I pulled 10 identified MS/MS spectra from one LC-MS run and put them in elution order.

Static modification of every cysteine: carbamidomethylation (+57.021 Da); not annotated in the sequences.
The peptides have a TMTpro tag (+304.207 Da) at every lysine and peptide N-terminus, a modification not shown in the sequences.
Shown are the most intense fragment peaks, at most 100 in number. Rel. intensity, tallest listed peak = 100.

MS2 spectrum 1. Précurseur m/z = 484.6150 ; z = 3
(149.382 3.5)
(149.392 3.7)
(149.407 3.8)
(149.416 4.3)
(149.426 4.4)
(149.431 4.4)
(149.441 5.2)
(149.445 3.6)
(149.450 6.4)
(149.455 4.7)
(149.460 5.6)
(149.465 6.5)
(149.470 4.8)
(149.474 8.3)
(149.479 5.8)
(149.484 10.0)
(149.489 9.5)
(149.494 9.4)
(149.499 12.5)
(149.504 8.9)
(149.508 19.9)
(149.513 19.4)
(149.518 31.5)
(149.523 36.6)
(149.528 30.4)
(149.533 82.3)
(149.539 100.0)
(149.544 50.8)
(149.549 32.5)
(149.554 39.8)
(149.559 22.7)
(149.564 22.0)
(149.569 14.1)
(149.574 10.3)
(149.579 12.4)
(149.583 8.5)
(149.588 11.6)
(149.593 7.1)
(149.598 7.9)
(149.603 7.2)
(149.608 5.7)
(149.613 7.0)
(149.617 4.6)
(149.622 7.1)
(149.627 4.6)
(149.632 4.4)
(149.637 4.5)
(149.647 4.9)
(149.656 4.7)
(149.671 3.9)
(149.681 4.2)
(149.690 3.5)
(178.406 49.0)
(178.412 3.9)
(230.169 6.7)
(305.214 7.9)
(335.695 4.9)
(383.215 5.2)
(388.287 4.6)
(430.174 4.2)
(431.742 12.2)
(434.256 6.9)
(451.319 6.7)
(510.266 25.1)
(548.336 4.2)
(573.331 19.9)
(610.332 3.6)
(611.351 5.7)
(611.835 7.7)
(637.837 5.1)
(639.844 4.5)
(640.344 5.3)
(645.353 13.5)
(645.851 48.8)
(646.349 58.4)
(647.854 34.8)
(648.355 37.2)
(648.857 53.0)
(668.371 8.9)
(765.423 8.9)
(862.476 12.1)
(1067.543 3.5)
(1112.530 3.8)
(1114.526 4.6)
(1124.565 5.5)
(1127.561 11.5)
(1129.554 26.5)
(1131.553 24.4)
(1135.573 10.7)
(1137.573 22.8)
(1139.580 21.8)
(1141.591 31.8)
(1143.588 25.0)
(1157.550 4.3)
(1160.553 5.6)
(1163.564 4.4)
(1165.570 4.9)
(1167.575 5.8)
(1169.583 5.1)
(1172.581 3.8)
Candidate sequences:
- ERPPGCK (0.90)
Fragment ions: intact tag at 305.214, b(3)-NH3++ at 335.695, y(4)++ at 383.215, y(5)++ at 431.742, b(1) at 434.256, y(1) at 451.319, b(2)-NH3 at 573.331, y(2) at 611.351, y(3) at 668.371, y(4) at 765.423, y(5) at 862.476

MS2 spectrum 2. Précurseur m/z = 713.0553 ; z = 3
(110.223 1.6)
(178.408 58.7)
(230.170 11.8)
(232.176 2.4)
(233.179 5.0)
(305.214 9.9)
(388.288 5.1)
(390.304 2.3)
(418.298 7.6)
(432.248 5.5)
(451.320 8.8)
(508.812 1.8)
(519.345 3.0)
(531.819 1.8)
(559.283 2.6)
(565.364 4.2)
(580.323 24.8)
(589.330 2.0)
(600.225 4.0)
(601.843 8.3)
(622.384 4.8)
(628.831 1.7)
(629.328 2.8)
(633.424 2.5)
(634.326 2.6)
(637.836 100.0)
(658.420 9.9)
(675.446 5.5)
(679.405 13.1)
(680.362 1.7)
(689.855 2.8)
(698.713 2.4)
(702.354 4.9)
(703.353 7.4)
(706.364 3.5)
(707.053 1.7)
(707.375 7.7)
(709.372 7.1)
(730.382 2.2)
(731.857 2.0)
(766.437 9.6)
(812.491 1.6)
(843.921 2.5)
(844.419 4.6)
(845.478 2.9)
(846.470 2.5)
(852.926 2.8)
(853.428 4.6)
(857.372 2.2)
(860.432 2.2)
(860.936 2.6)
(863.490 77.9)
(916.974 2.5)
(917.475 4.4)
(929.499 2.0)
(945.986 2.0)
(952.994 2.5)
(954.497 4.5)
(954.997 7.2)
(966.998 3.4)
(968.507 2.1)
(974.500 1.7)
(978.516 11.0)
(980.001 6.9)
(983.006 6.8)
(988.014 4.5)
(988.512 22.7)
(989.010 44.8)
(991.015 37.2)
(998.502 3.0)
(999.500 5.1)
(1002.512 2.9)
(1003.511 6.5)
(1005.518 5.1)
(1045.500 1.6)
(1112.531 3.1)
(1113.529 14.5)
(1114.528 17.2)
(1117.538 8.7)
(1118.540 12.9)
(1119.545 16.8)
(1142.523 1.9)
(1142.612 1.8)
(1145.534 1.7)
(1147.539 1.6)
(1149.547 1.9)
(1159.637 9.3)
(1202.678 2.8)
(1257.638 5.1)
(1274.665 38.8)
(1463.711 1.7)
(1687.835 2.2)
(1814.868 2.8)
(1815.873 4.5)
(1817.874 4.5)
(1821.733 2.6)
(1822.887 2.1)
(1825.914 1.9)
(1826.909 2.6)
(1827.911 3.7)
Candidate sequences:
- ITRPGNTDDPSGGNK (0.99)
Fragment ions: intact tag at 305.214, a(1) at 390.304, b(1) at 418.298, y(6)++ at 432.248, y(1) at 451.320, b(2) at 519.345, y(2) at 565.364, b(8)++ at 580.323, int(PGNTDD) at 600.225, y(3) at 622.384, b(9)-H2O++ at 628.831, b(9)-NH3++ at 629.328, b(9)++ at 637.836, b(3)-NH3 at 658.420, b(3) at 675.446, y(4) at 679.405, prec-H2O+++ at 707.053, prec-NH3+++ at 707.375, y(12)++ at 731.857, y(5) at 766.437, b(5)-NH3 at 812.491, b(14)++ at 843.921, b(14)++ M+1 at 844.419, y(6)-H2O at 845.478, y(6)-NH3 at 846.470, y(14)++ at 860.432, y(14)++ M+1 at 860.936, y(6) at 863.490, y(7) at 978.516, b(8)-NH3 at 1142.612, b(8) at 1159.637, b(9)-NH3 at 1257.638, b(9) at 1274.665

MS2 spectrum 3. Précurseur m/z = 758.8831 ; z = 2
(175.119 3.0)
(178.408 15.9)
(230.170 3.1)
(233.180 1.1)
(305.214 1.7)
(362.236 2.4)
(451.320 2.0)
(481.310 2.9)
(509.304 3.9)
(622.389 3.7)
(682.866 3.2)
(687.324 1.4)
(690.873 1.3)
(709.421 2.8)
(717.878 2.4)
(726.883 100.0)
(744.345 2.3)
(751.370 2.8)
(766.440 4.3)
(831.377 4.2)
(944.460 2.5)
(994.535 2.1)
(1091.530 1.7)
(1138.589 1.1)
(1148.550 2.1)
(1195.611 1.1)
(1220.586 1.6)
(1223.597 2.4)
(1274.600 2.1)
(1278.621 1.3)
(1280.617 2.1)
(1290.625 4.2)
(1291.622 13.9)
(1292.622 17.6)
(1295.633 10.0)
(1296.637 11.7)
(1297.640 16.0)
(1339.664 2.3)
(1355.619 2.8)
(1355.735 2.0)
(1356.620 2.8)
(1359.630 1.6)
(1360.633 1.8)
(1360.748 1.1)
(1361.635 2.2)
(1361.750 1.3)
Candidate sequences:
- GFLSGPMGSGM[Oxidation]R (0.90)
Fragment ions: y(1) at 175.119, intact tag at 305.214, b(1) at 362.236, a(2) at 481.310, b(2) at 509.304, b(3) at 622.389, y(7)-CH4SO at 687.324, b(4) at 709.421, prec-CH4SO++ at 726.883, y(8)-CH4SO at 744.345, b(5) at 766.440, y(9)-CH4SO at 831.377, y(10)-CH4SO at 944.460, b(7) at 994.535, y(11)-CH4SO at 1091.530, b(9) at 1138.589, b(10) at 1195.611

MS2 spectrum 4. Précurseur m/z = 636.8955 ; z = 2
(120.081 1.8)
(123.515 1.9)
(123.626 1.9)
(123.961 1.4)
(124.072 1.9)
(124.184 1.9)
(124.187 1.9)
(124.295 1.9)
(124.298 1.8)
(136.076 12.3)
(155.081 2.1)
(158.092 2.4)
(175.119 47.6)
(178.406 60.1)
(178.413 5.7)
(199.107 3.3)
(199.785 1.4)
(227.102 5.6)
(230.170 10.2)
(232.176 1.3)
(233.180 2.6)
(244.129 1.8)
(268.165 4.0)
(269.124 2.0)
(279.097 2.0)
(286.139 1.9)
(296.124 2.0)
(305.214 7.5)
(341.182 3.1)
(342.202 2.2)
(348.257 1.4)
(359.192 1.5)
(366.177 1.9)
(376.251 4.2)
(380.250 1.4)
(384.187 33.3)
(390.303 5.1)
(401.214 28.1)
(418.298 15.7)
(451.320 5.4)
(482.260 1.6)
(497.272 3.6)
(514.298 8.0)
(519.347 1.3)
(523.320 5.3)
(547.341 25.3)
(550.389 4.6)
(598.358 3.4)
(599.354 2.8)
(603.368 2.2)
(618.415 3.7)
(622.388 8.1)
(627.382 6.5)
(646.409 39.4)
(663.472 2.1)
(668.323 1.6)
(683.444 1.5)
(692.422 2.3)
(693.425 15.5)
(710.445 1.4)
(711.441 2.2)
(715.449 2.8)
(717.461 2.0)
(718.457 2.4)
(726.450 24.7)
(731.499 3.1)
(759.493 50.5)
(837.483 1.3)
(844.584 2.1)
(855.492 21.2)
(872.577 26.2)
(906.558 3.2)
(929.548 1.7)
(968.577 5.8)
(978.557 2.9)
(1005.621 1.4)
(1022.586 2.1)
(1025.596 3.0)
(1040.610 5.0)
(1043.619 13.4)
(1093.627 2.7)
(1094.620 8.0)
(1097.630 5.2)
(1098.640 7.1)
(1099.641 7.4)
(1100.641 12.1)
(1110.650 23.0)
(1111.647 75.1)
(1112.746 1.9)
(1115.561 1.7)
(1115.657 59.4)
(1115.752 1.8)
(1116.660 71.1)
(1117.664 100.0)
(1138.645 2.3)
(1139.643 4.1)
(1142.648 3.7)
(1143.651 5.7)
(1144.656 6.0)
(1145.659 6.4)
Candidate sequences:
- LEVIIPER (0.99)
Fragment ions: y(1)-NH3 at 158.092, y(1) at 175.119, intact tag at 305.214, int(EVI) at 342.202, y(3)-NH3 at 384.187, a(1) at 390.303, y(3) at 401.214, b(1) at 418.298, y(4)-NH3 at 497.272, y(4) at 514.298, a(2) at 519.347, b(2) at 547.341, a(3) at 618.415, y(5) at 627.382, b(3) at 646.409, y(6) at 726.450, a(4) at 731.499, b(4) at 759.493, y(7)-H2O at 837.483, a(5) at 844.584, y(7) at 855.492, b(5) at 872.577

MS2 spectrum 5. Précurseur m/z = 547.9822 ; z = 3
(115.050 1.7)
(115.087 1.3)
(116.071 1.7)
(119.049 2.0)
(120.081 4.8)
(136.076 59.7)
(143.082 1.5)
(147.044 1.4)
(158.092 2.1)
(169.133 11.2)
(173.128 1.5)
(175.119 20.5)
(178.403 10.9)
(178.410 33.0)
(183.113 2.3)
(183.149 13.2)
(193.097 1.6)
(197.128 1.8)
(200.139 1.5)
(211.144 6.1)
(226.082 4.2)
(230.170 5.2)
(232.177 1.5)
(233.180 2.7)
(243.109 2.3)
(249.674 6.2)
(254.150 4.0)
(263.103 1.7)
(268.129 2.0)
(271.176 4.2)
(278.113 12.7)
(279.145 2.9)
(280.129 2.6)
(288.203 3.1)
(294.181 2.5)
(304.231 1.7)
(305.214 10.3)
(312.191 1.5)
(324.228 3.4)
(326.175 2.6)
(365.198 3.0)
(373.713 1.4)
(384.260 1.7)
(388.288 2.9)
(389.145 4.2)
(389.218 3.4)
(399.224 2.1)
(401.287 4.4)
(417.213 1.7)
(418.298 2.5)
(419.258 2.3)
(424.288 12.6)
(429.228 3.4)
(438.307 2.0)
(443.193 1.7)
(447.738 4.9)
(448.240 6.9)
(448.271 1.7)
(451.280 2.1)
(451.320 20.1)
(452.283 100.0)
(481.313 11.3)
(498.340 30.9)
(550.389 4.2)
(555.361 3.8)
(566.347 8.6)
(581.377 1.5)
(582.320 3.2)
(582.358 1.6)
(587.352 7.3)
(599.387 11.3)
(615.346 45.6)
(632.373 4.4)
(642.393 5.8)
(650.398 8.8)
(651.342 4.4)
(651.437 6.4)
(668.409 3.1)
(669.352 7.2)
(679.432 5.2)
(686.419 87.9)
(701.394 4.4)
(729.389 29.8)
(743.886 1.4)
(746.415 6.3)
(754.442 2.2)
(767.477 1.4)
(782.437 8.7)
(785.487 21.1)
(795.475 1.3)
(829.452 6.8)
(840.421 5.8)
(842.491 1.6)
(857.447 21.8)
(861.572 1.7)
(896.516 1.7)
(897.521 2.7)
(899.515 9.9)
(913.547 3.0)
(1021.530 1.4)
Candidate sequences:
- FYNQVSTPLLR (0.99)
Fragment ions: F immonium at 120.081, Y immonium at 136.076, y(1)-NH3 at 158.092, y(1) at 175.119, int(PL-CO) at 183.149, int(PL) at 211.144, int(NQ) at 243.109, y(4)++ at 249.674, y(2)-NH3 at 271.176, int(YN) at 278.113, y(2) at 288.203, int(TPL-H2O) at 294.181, intact tag at 305.214, int(TPL) at 312.191, int(PLL) at 324.228, y(3)-NH3 at 384.260, int(STPL) at 399.224, y(3) at 401.287, a(1) at 424.288, y(8)-H2O++ at 448.271, b(1) at 452.283, y(4)-NH3 at 481.313, y(4) at 498.340, y(5)-H2O at 581.377, y(5)-NH3 at 582.358, a(2) at 587.352, y(5) at 599.387, b(2) at 615.346, y(6)-H2O at 668.409, y(6) at 686.419, a(3) at 701.394, b(3) at 729.389, y(7)-H2O at 767.477, y(7) at 785.487, a(4) at 829.452, b(4)-NH3 at 840.421, b(4) at 857.447, y(8)-NH3 at 896.516, y(8) at 913.547

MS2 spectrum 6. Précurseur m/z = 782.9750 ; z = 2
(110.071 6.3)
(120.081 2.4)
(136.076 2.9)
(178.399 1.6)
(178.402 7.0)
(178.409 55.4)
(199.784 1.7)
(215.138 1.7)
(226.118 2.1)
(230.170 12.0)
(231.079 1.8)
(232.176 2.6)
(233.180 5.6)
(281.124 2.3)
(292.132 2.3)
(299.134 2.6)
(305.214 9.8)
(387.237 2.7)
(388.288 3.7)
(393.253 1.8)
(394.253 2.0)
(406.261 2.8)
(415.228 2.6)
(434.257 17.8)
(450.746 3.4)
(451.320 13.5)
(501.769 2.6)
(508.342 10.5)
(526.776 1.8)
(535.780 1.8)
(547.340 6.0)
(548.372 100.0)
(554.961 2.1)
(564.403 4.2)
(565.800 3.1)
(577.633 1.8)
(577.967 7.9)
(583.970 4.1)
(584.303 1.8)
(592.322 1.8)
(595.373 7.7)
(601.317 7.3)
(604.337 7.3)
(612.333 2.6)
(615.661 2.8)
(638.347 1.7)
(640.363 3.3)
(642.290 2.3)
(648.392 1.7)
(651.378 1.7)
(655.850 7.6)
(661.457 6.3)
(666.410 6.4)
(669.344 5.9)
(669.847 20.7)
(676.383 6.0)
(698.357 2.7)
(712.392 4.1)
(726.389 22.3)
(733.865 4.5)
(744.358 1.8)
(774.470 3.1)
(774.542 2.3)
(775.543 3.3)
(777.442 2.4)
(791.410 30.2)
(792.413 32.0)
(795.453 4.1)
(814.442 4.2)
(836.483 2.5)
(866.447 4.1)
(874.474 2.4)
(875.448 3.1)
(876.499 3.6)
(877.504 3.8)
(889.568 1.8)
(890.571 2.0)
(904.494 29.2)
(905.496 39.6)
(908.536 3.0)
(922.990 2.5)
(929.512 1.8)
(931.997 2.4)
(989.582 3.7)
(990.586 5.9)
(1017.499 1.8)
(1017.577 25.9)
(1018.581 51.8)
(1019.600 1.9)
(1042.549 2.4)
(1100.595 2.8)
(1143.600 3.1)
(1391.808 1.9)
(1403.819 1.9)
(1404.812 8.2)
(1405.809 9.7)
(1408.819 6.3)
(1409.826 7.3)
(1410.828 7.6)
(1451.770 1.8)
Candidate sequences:
- ELEDLIPK (0.99)
Fragment ions: intact tag at 305.214, a(1) at 406.261, b(1) at 434.257, y(1) at 451.320, b(2) at 547.340, y(2) at 548.372, a(3) at 648.392, y(3) at 661.457, b(3) at 676.383, y(4) at 774.542, b(4) at 791.410, a(5) at 876.499, a(5) M+1 at 877.504, y(5) at 889.568, y(5) M+1 at 890.571, b(5) at 904.494, a(6) at 989.582, b(6) at 1017.577

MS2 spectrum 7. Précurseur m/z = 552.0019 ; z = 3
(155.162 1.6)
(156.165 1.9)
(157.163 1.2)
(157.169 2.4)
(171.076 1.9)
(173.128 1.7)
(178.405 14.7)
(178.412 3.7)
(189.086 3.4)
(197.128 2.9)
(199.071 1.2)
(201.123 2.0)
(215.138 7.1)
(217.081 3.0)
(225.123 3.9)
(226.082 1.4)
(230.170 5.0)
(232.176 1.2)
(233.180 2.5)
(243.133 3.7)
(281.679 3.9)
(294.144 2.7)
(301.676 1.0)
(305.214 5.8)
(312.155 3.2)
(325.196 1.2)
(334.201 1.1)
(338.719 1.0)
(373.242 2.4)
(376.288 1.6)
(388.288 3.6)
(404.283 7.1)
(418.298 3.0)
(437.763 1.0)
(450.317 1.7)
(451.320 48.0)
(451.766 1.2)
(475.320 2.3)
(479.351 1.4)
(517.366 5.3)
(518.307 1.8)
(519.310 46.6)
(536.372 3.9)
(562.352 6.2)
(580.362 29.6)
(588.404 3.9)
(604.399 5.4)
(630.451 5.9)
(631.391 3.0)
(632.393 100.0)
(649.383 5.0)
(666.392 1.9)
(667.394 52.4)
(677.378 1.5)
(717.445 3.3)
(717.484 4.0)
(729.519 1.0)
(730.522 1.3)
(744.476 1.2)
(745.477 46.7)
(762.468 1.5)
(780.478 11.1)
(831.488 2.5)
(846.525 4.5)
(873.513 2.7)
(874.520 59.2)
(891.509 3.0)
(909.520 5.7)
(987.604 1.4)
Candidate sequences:
- VDLIELSEK (0.99)
Fragment ions: int(LS-CO) at 173.128, int(SE-CO) at 189.086, int(SE-H2O) at 199.071, int(LS) at 201.123, int(IE-CO) at 215.138, int(SE) at 217.081, int(IE-H2O) at 225.123, int(IE) at 243.133, y(2)-H2O++ at 281.679, intact tag at 305.214, y(3)-H2O++ at 325.196, y(3)++ at 334.201, a(1) at 376.288, b(1) at 404.283, y(1) at 451.320, b(2) at 519.310, y(2)-H2O at 562.352, y(2) at 580.362, a(3) at 604.399, b(3) at 632.393, y(3)-H2O at 649.383, y(3) at 667.394, a(4) at 717.484, b(4) at 745.477, y(4)-H2O at 762.468, y(4) at 780.478, a(5) at 846.525, b(5) at 874.520, y(5)-H2O at 891.509, y(5) at 909.520, b(6) at 987.604

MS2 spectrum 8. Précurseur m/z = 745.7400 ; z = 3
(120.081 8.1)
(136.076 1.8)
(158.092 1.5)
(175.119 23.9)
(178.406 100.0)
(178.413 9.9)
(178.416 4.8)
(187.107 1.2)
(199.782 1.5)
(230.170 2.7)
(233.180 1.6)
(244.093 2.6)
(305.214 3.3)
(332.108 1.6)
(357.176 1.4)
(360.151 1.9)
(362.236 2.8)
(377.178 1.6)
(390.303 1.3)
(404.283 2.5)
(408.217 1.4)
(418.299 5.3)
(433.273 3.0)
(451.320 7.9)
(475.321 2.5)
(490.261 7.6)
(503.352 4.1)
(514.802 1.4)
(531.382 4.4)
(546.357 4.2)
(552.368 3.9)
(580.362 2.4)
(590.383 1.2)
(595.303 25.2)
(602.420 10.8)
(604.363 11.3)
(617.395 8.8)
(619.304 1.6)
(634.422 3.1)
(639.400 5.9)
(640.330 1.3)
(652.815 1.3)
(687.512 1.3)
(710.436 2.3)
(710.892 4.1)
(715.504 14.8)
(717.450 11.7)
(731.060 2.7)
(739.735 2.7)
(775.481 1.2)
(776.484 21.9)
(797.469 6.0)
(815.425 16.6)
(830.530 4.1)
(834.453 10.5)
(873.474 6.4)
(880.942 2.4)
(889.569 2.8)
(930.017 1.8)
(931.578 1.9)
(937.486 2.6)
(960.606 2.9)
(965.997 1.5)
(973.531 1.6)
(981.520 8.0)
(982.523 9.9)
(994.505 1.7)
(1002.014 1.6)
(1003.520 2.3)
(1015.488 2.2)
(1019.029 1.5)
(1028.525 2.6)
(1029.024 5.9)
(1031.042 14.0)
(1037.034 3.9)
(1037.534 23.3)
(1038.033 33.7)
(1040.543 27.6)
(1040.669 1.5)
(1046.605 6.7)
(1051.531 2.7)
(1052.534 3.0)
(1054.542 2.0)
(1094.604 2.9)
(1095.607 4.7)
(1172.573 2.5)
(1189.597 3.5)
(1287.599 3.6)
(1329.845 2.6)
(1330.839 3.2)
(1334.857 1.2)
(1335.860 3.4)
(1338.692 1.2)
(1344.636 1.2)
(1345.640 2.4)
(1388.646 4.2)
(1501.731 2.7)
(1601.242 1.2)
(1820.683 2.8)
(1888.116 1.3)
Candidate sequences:
- GIEILTDMSRPVELSDR (0.99)
Fragment ions: y(1)-NH3 at 158.092, y(1) at 175.119, intact tag at 305.214, y(3)-NH3 at 360.151, b(1) at 362.236, y(3) at 377.178, y(7)++ at 408.217, b(2) at 475.321, y(4) at 490.261, y(10)++ at 595.303, b(3) at 604.363, y(5) at 619.304, y(11)++ at 652.815, b(10)++ at 710.892, b(4) at 717.450, prec-H2O+++ at 739.735, y(7) at 815.425, b(5) at 830.530, b(13)++ at 873.474, y(15)++ at 880.942, b(14)++ at 930.017, b(6) at 931.578, y(16)++ at 937.486, b(15)++ at 973.531, b(16)++ at 1031.042, y(9)-H2O at 1040.543, b(7) at 1046.605, y(10)-NH3 at 1172.573, y(10) at 1189.597, y(11)-NH3 at 1287.599, y(12)-NH3 at 1388.646, y(13)-NH3 at 1501.731
Probable second peptide in the scan: LLAIPVEK/2 at m/z 745.99, with y(1) at 451.320, b(2) at 531.382, y(2) at 580.362, b(3) at 602.420, b(4) at 715.504, y(4) at 776.484, y(5) at 889.569, y(6) at 960.606, b(7) at 1040.669

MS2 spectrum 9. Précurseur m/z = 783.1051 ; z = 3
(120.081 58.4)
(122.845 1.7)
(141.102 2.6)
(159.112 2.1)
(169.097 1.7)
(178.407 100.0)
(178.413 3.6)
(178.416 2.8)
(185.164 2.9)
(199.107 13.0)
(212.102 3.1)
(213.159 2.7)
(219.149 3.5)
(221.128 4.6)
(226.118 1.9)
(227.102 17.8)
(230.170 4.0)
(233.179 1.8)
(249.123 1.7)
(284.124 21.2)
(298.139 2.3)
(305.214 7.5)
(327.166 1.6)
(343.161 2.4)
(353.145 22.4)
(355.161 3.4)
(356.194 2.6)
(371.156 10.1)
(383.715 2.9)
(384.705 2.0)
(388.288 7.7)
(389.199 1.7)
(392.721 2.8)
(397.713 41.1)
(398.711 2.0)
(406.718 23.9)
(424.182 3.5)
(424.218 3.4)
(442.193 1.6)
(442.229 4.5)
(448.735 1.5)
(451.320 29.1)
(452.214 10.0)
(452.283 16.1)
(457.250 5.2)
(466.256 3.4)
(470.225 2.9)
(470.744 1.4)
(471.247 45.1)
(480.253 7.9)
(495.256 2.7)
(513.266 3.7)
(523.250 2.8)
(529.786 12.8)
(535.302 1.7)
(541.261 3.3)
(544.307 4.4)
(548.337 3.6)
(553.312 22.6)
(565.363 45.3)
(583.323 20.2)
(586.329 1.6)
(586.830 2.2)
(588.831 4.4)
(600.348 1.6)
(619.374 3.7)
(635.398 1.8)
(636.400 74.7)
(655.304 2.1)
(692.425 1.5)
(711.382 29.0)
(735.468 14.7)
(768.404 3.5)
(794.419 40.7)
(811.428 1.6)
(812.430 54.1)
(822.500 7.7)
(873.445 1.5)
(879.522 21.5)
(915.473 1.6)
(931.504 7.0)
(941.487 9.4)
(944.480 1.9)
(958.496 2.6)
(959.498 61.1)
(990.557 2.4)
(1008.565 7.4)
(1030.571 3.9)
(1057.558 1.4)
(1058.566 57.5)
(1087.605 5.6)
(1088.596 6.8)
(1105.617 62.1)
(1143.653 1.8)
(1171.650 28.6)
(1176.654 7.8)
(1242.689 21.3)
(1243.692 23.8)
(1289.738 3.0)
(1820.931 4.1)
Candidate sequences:
- FMQTFVLAPEGSVANK (0.99)
Fragment ions: F immonium at 120.081, int(AP-CO) at 141.102, int(AP) at 169.097, int(VL-CO) at 185.164, int(PE-CO) at 199.107, int(VL) at 213.159, int(TF-CO) at 221.128, int(PE) at 227.102, int(TF) at 249.123, int(PEG) at 284.124, int(APE) at 298.139, intact tag at 305.214, int(APEG) at 355.161, int(PEGS) at 371.156, y(1) at 451.320, b(1) at 452.283, int(PEGSV) at 470.225, int(PEGSVA) at 541.261, y(8)-H2O++ at 544.307, y(2)-NH3 at 548.337, y(8)++ at 553.312, y(2) at 565.363, b(2) at 583.323, y(9)++ at 588.831, y(3)-NH3 at 619.374, y(3) at 636.400, b(3) at 711.382, y(4) at 735.468, b(4)-H2O at 794.419, b(4) at 812.430, y(5) at 822.500, y(6) at 879.522, a(5) at 931.504, b(5)-H2O at 941.487, b(5) at 959.498, y(7)-H2O at 990.557, y(7) at 1008.565, a(6) at 1030.571, b(6) at 1058.566, y(8)-H2O at 1087.605, y(8)-NH3 at 1088.596, y(8) at 1105.617, a(7) at 1143.653, b(7) at 1171.650, y(9) at 1176.654, b(8) at 1242.689, b(8) M+1 at 1243.692, y(10) at 1289.738

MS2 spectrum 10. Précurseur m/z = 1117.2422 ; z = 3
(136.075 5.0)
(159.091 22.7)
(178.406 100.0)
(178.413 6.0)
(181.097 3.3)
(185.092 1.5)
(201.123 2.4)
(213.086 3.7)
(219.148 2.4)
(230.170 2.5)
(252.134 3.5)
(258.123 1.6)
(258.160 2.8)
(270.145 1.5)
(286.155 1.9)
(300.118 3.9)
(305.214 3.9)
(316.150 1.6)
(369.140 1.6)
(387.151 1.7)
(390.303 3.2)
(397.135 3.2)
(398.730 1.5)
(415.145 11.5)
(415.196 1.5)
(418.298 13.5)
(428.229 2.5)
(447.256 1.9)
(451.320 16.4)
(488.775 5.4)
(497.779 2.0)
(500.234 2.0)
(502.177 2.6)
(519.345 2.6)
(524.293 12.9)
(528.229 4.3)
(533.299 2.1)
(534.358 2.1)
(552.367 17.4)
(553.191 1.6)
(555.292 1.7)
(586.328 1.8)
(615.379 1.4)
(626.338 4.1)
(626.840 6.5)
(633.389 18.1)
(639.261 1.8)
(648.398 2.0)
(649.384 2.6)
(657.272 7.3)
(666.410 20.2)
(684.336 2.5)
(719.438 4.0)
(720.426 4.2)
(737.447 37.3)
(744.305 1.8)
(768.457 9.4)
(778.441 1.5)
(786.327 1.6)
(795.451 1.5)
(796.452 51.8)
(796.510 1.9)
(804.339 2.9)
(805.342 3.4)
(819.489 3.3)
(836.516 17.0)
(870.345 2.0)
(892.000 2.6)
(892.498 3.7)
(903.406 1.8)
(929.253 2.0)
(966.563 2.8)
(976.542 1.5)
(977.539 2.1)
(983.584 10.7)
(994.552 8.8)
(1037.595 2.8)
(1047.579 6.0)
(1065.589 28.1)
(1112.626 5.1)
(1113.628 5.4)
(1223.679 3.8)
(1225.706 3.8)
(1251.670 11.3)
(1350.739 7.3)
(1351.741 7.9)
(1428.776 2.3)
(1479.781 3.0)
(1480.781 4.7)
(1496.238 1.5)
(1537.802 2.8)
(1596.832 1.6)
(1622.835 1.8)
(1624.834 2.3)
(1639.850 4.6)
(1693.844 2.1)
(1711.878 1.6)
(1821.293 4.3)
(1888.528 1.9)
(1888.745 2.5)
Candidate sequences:
- ITNYPTAWVEGSSPDSDLEFVANTK (0.99)
Fragment ions: Y immonium at 136.075, W immonium at 159.091, int(SP) at 185.092, int(PD) at 213.086, int(PTA-H2O) at 252.134, int(AW) at 258.123, int(WV-CO) at 258.160, int(PTA) at 270.145, int(WV) at 286.155, int(SPD) at 300.118, intact tag at 305.214, int(SDL) at 316.150, int(SSPD) at 387.151, a(1) at 390.303, int(PDSD) at 415.145, int(WVE) at 415.196, b(1) at 418.298, y(1) at 451.320, b(2) at 519.345, int(PDSDL) at 528.229, y(2)-H2O at 534.358, y(2) at 552.367, int(PTAWV) at 555.292, b(3)-H2O at 615.379, b(3) at 633.389, y(3)-H2O at 648.398, y(3)-NH3 at 649.384, int(PDSDLE) at 657.272, y(3) at 666.410, int(PTAWVE) at 684.336, y(4)-H2O at 719.438, y(4)-NH3 at 720.426, y(4) at 737.447, a(4) at 768.457, b(4)-H2O at 778.441, b(4) at 796.452, y(5)-NH3 at 819.489, y(5) at 836.516, y(6)-NH3 at 966.563, b(6)-H2O at 976.542, y(6) at 983.584, b(6) at 994.552, a(7) at 1037.595, b(7)-H2O at 1047.579, b(7) at 1065.589, y(7) at 1112.626, y(7) M+1 at 1113.628, a(8) at 1223.679, y(8) at 1225.706, b(8) at 1251.670, b(9) at 1350.739, b(9) M+1 at 1351.741, b(10) at 1479.781, b(10) M+1 at 1480.781, y(12)-NH3 at 1622.835, y(12) at 1639.850, b(13)-NH3 at 1693.844

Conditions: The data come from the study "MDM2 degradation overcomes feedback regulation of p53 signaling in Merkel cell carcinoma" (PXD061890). Taxon: Homo sapiens. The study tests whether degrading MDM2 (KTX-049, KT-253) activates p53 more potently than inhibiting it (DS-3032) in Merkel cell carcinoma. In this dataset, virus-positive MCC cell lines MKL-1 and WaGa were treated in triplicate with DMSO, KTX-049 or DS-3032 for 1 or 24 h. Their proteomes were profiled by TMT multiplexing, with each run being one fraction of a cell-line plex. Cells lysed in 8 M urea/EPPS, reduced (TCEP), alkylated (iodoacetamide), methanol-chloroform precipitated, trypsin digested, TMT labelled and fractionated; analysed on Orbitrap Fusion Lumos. Proteins were digested with trypsin. The peptide ions were fragmented by HCD; the mass spectrometer was Orbitrap Fusion Lumos.